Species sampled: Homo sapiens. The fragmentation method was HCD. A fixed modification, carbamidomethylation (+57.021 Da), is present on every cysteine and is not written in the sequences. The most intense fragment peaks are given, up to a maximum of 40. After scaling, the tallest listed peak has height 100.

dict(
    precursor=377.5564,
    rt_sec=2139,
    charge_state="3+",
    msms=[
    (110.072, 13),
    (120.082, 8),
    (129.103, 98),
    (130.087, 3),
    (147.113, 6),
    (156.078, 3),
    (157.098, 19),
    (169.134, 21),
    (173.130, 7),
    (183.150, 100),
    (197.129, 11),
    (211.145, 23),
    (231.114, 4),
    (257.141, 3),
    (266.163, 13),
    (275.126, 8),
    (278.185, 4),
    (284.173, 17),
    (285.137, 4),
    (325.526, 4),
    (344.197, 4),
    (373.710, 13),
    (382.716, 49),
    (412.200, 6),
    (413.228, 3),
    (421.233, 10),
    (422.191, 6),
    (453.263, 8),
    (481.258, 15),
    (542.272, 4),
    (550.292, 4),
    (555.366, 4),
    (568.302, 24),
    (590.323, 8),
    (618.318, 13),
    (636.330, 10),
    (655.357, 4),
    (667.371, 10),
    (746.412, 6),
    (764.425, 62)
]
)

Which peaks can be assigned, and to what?
147.113 [y1] | 284.173 [y2] | 421.233 [y3] | 568.302 [y4] | 667.371 [y5] | 764.425 [y6] | 382.716 [y6++] | 325.526 [y8+++] | 157.098 [b2] | 130.087 [y1-NH3] | 266.163 [y2-H2O] | 550.292 [y4-H2O] | 129.103 [a2] | 169.134 [int(VP-CO)] | 183.150 [int(PI-CO)] | 197.129 [int(VP)] | 211.145 [int(PI)] | 257.141 [int(FH-CO)] | 275.126 [int(HH)] | 285.137 [int(FH)] | 344.197 [int(PVF)] | 481.258 [int(PVFH)] | 618.318 [int(PVFHH)] | 110.072 [immonium H] | 120.082 [immonium F]

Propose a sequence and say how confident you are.
GVPIPVFHHK
Probability: 99%